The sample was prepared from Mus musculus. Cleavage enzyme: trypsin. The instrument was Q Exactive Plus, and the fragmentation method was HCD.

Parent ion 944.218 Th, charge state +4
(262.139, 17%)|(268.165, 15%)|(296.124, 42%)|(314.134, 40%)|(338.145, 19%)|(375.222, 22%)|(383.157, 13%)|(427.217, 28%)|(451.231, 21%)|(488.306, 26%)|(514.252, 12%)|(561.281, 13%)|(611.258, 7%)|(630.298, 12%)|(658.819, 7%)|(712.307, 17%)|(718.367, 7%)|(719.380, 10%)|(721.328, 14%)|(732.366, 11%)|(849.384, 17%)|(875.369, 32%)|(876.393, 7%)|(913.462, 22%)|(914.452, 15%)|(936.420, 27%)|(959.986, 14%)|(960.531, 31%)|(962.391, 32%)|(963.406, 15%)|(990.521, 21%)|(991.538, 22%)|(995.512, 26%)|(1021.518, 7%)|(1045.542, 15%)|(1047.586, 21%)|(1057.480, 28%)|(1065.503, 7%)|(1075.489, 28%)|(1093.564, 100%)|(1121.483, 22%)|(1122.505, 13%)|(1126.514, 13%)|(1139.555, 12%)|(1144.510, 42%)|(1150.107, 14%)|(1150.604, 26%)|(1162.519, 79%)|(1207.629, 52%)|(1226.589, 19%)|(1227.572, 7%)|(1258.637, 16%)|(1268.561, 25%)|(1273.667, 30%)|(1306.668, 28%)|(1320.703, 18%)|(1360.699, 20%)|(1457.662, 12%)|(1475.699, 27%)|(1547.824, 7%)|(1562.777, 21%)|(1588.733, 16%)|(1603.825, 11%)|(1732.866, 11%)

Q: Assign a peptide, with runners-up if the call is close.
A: AEHIC[+57.0215]TYSLSPSELPVASVEKDSPESPFEVIIDK - 99%

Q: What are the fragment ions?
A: 262.14 y2, 268.17 internal-PVA, 296.12 internal-PSE-H2O, 314.13 internal-PSE, 338.15 b3, 375.22 y3, 427.22 internal-PSEL, 451.23 b4, 488.31 y4, 611.26 b5, 630.30 b11^2+, 712.31 b6, 875.37 b7, 959.99 y17^2+, 960.53 y8, 962.39 b8, 995.51 y18^2+, 1047.59 y9, 1057.48 b9-H2O, 1075.49 b9, 1093.56 y20^2+, 1144.51 b10-H2O, 1150.11 y21^2+, 1150.60 y21^2+ 13C, 1162.52 b10, 1273.67 y11, 1306.67 y24^2+, 1360.70 y12, 1588.73 b14, 1603.83 y14, 1732.87 y15

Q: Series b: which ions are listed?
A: b3, b4, b5, b6, b7, b8, b9, b10, b11 and b14.

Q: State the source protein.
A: Reticulon-3 (Rtn3, Q9ES97), residues 208 to 241.

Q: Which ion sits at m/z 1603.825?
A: That peak, m/z 1603.825, is y14: the last 14 residues (KDSPESPFEVIIDK), charge 1+.